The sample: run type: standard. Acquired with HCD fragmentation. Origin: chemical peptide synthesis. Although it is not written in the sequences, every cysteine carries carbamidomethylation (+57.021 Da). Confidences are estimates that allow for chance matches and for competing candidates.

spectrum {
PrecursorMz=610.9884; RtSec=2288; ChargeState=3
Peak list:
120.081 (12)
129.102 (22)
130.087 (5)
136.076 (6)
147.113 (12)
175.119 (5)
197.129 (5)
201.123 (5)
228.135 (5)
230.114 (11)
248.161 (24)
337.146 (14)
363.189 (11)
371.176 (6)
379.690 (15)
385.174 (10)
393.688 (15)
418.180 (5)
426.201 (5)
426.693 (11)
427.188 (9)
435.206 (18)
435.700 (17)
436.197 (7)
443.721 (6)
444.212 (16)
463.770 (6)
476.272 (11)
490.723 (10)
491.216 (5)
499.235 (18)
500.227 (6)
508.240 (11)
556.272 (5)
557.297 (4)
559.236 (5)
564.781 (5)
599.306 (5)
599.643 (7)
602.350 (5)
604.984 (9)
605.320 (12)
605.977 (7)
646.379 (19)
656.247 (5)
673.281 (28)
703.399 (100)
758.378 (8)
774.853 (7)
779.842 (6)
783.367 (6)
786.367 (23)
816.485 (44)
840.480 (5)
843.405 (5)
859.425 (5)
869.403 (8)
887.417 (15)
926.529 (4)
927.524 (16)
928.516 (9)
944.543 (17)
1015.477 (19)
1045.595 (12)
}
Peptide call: QRNCNLTQIGGLLDTK
Conf.: 98%
Modified residues: only the fixed ones
Elemental formula: C75H131N25O26S
Calculated monoisotopic mass: 1829.9418 Da
Intensity explained: 75%
Neutral mass: 1829.943 Da
Labelled peaks: {"y1-H2O": 129.10, "y1-NH3": 130.09, "y1": 147.11, "internal NL": 228.14, "internal TQ": 230.11, "y2": 248.16, "b5^2": 337.15, "y3": 363.19, "b6-NH3^2": 385.17, "b6^2": 393.69, "b7-H2O^2": 435.21, "b7-NH3^2": 435.70, "b7^2": 444.21, "y9-H2O^2": 463.77, "y4": 476.27, "b8-H2O^2": 499.24, "b8^2": 508.24, "b9-NH3^2": 556.27, "b4": 559.24, "b9^2": 564.78, "precursor-H2O^3": 604.98, "precursor-H2O^3 13C": 605.32, "y6": 646.38, "b5": 673.28, "y7": 703.40, "a6": 758.38, "b6": 786.37, "y8": 816.49, "a7": 859.43, "b7-H2O": 869.40, "b7": 887.42, "y9-H2O": 926.53, "y9-NH3": 927.52, "y9": 944.54, "b8": 1015.48, "y10": 1045.60}